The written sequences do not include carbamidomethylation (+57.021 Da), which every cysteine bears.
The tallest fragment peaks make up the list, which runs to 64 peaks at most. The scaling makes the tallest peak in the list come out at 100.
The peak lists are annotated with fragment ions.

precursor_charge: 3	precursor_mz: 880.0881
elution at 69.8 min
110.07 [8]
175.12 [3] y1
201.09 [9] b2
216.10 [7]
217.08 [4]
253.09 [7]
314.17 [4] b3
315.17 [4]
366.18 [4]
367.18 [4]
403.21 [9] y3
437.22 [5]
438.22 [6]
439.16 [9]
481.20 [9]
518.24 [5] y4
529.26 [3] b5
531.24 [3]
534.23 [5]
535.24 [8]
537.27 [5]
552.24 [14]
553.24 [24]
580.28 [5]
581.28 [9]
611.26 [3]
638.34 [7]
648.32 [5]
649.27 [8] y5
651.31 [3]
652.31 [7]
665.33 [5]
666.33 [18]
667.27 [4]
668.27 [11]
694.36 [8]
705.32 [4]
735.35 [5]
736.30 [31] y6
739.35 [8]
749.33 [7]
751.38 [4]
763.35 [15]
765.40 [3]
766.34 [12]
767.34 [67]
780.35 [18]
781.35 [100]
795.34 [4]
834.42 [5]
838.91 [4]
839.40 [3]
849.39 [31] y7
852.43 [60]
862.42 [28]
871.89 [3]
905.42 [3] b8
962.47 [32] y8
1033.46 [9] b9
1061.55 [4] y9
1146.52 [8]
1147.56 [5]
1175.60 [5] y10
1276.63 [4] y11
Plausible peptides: {"AELSQM[Oxidation]QTQISETNVILSMDNNR": "high, 99%"}
Molecular formula: C106H180N32O42S2 | Backbone bonds with an ion: 15 of 22 | Protein match: Keratin, type II cytoskeletal 1 (KRT1, P04264) | Residues: 321-343 | Taxon: Homo sapiens | Neutral mass: 2637.242 Da | Order not shown by the fragments: A1-E2, S4-Q5, M6-T8, I10-E12

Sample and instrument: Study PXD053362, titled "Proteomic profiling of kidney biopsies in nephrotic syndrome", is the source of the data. Sample species: Homo sapiens. The sample: material: laser-microdissected kidney biopsy tissue (FFPE); clinical group: idiopathic nephrotic syndrome. The enzyme used for digestion was trypsin. MS/MS on Orbitrap Exploris 480, fragmentation by HCD.